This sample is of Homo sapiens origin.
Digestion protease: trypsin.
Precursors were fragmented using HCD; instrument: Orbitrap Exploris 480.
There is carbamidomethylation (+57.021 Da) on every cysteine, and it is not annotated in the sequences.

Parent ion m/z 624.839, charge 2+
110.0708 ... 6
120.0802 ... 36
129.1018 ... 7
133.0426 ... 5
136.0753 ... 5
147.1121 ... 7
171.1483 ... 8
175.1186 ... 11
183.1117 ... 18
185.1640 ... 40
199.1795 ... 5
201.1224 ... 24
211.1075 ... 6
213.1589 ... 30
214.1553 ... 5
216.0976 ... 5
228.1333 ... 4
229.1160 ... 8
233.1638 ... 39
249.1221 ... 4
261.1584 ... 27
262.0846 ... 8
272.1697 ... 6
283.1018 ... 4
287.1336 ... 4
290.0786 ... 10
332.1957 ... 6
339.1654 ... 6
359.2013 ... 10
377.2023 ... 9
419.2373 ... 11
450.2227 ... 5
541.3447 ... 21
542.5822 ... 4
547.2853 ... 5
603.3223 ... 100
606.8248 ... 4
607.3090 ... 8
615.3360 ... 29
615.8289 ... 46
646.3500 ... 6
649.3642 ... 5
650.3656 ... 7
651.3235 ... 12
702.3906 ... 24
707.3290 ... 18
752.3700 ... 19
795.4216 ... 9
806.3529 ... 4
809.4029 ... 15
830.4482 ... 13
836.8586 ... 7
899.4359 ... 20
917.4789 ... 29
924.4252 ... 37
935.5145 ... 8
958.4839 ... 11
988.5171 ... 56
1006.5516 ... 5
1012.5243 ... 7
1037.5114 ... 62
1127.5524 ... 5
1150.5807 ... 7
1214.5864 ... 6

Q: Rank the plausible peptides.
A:
#1 FLASQVPFPSR (prob. 99%)

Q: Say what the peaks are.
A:
175.12  y1
359.20  y3
603.32  y5
702.39  y6
830.45  y7
917.48  y8
988.52  y9
261.16  b2
332.20  b3
547.29  b5
646.35  b6
233.16  a2
615.83  precursor-H2O++
216.10  int SQ
228.13  int QV
287.13  int ASQ
120.08  Imm-F

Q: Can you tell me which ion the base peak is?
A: You are looking at y5 at m/z 603.3223, which corresponds to the last 5 residues (PFPSR), charge 1+.

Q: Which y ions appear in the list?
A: y1, y3, y5, y6, y7, y8 and y9.

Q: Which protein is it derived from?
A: 3-hydroxyacyl-CoA dehydrogenase type-2 (HSD17B10, Q99714), residues 216 to 226.